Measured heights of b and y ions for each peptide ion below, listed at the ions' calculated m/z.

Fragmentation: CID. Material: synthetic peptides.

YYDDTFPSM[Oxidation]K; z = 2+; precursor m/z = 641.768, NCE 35
956.403[100] <y8>
478.233[76] <y4>
625.301[31] <y5>
805.304[31] <b6>
327.134[21] <b2>
841.376[18] <y7>
726.349[16] <y6>
557.188[15] <b4>
442.161[13] <b3>
658.235[10] <b5>
381.180[6] <y3>
1119.466[6] <y9>
560.237[3] <y9(2+)>
1136.424[3] <b9>
294.148[2] <y2>
902.357[2] <b7>

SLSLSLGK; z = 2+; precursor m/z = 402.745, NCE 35
604.366[100] <y6>
201.123[38] <b2>
517.334[7] <y5>
202.629[5] <y4(2+)>
288.155[5] <b3>
204.134[2] <y2>
317.218[1] <y3>
359.229[1] <y7(2+)>

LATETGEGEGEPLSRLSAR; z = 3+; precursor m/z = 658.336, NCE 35
894.940[100] <y17(2+)>
779.895[75] <y15(2+)>
729.371[54] <y14(2+)>
844.416[25] <y16(2+)>
636.339[17] <y12(2+)>
543.307[16] <y10(2+)>
450.275[14] <y8(2+)>
700.860[11] <y13(2+)>
930.458[11] <y18(2+)>
607.828[5] <y11(2+)>
286.176[3] <b3>
415.219[3] <b4>
516.266[3] <b5>
702.330[3] <b7>
1074.459[2] <b11>

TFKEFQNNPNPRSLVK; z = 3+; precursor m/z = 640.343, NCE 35
835.952[100] <y14(2+)>
771.905[99] <y13(2+)>
707.383[57] <y12(2+)>
837.423[36] <b14(2+)>
886.958[34] <b15(2+)>
455.777[22] <y8(2+)>
602.398[17] <y5>
699.451[17] <y6>
910.547[17] <y8>
506.261[14] <b4>
569.820[11] <y10(2+)>
610.788[6] <b10(2+)>
781.388[6] <b6>
1009.474[6] <b8>
249.123[5] <b2>
553.767[5] <b9(2+)>
633.849[5] <y11(2+)>
448.219[3] <b7(2+)>
505.241[3] <b8(2+)>
512.799[3] <y9(2+)>
813.494[3] <y7>
895.431[3] <b7>
359.265[2] <y3>
377.218[2] <b3>
446.297[2] <y4>
653.329[2] <b5>
737.365[2] <b12(2+)>
909.487[2] <y15(2+)>
1024.590[2] <y9>
246.181[1] <y2>
1138.633[1] <y10>

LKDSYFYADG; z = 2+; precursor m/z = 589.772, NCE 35
552.256[100] <b9(2+)>
754.377[75] <b6>
988.477[65] <b8>
572.235[64] <y5>
917.440[49] <b7>
607.309[39] <b5>
425.167[38] <y4>
191.066[13] <y2>
937.357[12] <y8>
262.103[11] <y3>
444.245[9] <b4>
242.186[8] <b2>
533.230[8] <y9(2+)>
735.298[8] <y6>
459.224[7] <b7(2+)>
494.742[7] <b8(2+)>
357.213[6] <b3>
1065.452[4] <y9>
822.330[2] <y7>

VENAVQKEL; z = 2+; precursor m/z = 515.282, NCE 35
449.735[100] <b8(2+)>
801.446[68] <y7>
898.463[48] <b8>
616.366[43] <y5>
389.239[36] <y3>
414.198[27] <b4>
641.325[24] <b6>
769.420[19] <b7>
687.404[17] <y6>
343.161[16] <b3>
517.298[12] <y4>
261.145[5] <y2>
385.214[5] <b7(2+)>
930.489[4] <y8>
401.227[3] <y7(2+)>
465.748[3] <y8(2+)>
344.205[2] <y6(2+)>

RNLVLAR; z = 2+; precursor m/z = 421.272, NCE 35
667.425[100] <b6>
685.436[65] <y6>
596.388[59] <b5>
175.119[49] <y1>
483.304[36] <b4>
571.393[32] <y5>
458.309[14] <y4>
229.658[13] <y4(2+)>
359.240[13] <y3>
384.235[8] <b3>
246.156[5] <y2>
271.151[5] <b2>
242.156[2] <b4(2+)>
298.698[2] <b5(2+)>
343.221[2] <y6(2+)>
334.216[1] <b6(2+)>